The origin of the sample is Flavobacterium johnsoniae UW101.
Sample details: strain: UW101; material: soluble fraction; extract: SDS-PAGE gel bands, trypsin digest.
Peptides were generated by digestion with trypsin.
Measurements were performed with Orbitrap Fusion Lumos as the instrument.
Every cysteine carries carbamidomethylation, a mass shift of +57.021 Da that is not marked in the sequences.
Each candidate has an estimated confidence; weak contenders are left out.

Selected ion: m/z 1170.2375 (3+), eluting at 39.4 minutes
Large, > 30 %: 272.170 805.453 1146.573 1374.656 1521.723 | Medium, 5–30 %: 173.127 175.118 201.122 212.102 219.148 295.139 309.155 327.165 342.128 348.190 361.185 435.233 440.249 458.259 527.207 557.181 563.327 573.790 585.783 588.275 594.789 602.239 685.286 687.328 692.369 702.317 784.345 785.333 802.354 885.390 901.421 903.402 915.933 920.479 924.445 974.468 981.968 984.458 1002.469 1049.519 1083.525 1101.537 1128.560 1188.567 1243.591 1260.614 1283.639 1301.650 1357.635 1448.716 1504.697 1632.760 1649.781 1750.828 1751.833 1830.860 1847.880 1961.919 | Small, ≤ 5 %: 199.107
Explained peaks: 175.118: y1, 272.170: y2, 435.233: y3, 563.327: y4, 692.369: y5, 805.453: y6, 920.479: y7, 1049.519: y8, 1146.573: y9, 573.790: y9(2+), 1260.614: y10, 1374.656: y11, 1521.723: y12, 1649.781: y13, 1750.828: y14, 1847.880: y15, 924.445: y15(2+), 1961.919: y16, 201.122: b2, 458.259: b4, 687.328: b6, 802.354: b7, 903.402: b8, 1002.469: b9, 1101.537: b10, 1188.567: b11, 594.789: b11(2+), 1301.650: b12, 1448.716: b13, 1128.560: y9-H2O, 1243.591: y10-NH3, 1357.635: y11-NH3, 1504.697: y12-NH3, 1632.760: y13-NH3, 1830.860: y15-NH3, 915.933: y15-NH3(2+), 440.249: b4-H2O, 784.345: b7-H2O, 785.333: b7-NH3, 885.390: b8-H2O, 984.458: b9-H2O, 1083.525: b10-H2O, 585.783: b11-H2O(2+), 1283.639: b12-H2O, 173.127: a2, 974.468: a9, 199.107: int PT, 212.102: int NP, 309.155: int PTQ-H2O, 327.165: int PTQ, 342.128: int PED, 348.190: int SIF, 361.185: int FVN, 588.275: int PTQFN, 702.317: int PTQFNN, 1751.833: y14 M+1
Suggested sequence: SLKENDDTVVSIFVNPTQFNNPEDLEKYPR [very strong]
Modified residues: none
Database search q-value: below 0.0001
Taxon: Flavobacterium johnsoniae
Order not shown by the fragments: S1-L2, K3-E4, N5-D6